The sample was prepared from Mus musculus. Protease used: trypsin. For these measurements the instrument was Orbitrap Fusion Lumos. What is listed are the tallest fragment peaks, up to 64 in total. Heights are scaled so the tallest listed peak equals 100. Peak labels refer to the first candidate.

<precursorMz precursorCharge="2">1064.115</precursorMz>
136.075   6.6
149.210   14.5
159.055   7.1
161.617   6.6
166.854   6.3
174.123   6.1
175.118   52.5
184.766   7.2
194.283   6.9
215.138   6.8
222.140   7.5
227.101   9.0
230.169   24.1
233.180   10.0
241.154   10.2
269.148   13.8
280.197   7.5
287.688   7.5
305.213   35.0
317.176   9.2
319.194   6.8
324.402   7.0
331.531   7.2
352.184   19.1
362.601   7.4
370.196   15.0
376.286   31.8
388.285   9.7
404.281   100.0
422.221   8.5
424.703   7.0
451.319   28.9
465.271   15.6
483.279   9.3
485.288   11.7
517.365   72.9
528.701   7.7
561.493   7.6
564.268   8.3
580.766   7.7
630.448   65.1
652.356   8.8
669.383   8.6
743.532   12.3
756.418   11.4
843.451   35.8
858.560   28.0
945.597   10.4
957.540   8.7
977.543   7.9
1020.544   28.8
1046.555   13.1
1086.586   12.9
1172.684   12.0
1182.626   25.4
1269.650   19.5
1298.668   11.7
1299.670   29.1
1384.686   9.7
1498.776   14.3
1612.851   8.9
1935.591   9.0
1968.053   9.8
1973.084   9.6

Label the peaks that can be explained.
y1 +K[TMTpro] 451.319
y2 +W[Dioxidation] 669.383
y3 +S 756.418
y4 +S 843.451
y7 +PEI 1182.626
y8 +S 1269.650
y9 +D 1384.686
b1 +[TMTpro]-V 404.281
b2 +L 517.365
b3 +I 630.448
b4 +I 743.532
b5 +D 858.560
b6 +S 945.597
y2-NH3 652.356
a1 376.286
internal PE 227.101
cleaved tag 305.213

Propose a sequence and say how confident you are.
[TMTpro]-VLIIDSPEISSW[Dioxidation]K[TMTpro] (confidence 90%)